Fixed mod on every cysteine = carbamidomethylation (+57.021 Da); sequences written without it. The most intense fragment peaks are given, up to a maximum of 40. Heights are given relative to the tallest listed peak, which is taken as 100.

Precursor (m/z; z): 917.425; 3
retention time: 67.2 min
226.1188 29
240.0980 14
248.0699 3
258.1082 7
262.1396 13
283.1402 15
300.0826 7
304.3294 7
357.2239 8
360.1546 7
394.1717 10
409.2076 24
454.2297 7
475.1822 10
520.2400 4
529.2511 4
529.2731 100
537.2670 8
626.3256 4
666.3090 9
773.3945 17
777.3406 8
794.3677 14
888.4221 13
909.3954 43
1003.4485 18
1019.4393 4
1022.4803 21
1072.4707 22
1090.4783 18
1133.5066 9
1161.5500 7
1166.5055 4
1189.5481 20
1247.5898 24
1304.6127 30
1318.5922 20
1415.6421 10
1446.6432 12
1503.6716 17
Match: RTVGDPFDDSVEQGPQIDQEQFDK
Certainty: 0.99
Modifications: none
Chemical formula: C117H176N32O45
Calculated monoisotopic mass: 2749.2467 Da
Matched intensity: 94%
Bonds covered: 18 of 23
Precursor neutral mass: 2749.253 Da
Order not fixed by the main ion series: R1-V3, G4-D5, P15-Q16, D23-K24
What each peak is:
m/z 529.2731: b(5)
m/z 909.3954: y(7)
m/z 1304.6127: y(11)
m/z 226.1188: int PQ
m/z 1247.5898: y(10)
m/z 409.2076: y(3)
m/z 1072.4707: b(10)-18
m/z 1022.4803: y(8)
m/z 1189.5481: b(11)
m/z 1318.5922: b(12)
m/z 1090.4783: b(10)
m/z 1003.4485: b(9)
m/z 773.3945: b(7)
m/z 1503.6716: b(14)
m/z 283.1402: int QGP
m/z 794.3677: y(6)
m/z 240.0980: int EQ-18
m/z 262.1396: y(2)
m/z 888.4221: b(8)
m/z 1446.6432: b(13)
m/z 475.1822: int DPFD
m/z 1415.6421: y(12)-17
m/z 666.3090: y(5)
m/z 1133.5066: y(9)-17
m/z 537.2670: y(4)
m/z 777.3406: y(6)-17
m/z 357.2239: b(3)
m/z 360.1546: int DPF
m/z 258.1082: int EQ
m/z 1161.5500: a(11)
m/z 454.2297: int PQID
m/z 626.3256: b(6)
m/z 520.2400: y(4)-17

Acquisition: Protease for the digest: trypsin. Mass spectrometer: Q Exactive.